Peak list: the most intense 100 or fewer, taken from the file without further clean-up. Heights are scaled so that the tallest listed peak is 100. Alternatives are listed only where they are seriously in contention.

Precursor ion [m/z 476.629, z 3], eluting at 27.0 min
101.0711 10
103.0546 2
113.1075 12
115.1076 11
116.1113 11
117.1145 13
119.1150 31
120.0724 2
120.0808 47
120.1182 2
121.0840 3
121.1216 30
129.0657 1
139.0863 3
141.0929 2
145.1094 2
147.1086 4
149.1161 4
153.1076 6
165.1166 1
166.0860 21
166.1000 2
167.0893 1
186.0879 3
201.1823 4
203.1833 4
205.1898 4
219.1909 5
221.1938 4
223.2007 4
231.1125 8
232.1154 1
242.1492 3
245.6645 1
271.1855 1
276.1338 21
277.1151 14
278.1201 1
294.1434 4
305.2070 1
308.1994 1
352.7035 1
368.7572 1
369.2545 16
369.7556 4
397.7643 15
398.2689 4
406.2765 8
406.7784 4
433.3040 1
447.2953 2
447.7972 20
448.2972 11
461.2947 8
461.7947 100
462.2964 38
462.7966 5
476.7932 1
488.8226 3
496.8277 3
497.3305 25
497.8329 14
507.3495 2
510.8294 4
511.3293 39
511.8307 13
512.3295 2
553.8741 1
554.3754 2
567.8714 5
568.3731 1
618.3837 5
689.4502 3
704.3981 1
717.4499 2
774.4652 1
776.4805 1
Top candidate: [+304.2054]-K[+304.2054]GQVIQF [99%]
Modifications: an iTRAQ 8-plex tag on the N-terminus and an iTRAQ 8-plex tag on K1
Calculated mass: 1426.8758 Da
Cleavages seen: 6 of 6
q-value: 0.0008
Residues whose order the peaks leave open: none
Peak identities: 166.0860 y1, 294.1434 y2, 369.2545 b1++, 397.7643 b2++, 461.7947 b3++, 511.3293 b4++, 567.8714 b5++, 276.1338 y2-H2O, 277.1151 y2-NH3, 242.1492 int(IQ), 101.0711 immonium Q, 305.2070 intact tag, 113.1075 tag reporter, 115.1076 tag reporter, 116.1113 tag reporter, 117.1145 tag reporter, 119.1150 tag reporter, 120.1182 tag reporter, 121.1216 tag reporter, 167.0893 y1 isotope, 278.1201 y2-NH3 isotope, 369.7556 b1++ isotope, 398.2689 b2++ isotope, 462.2964 b3++ isotope, 462.7966 b3++ 2nd isotope, 511.8307 b4++ isotope, 512.3295 b4++ 2nd isotope, 568.3731 b5++ isotope

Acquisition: The protease here was trypsin. Measured on Q Exactive.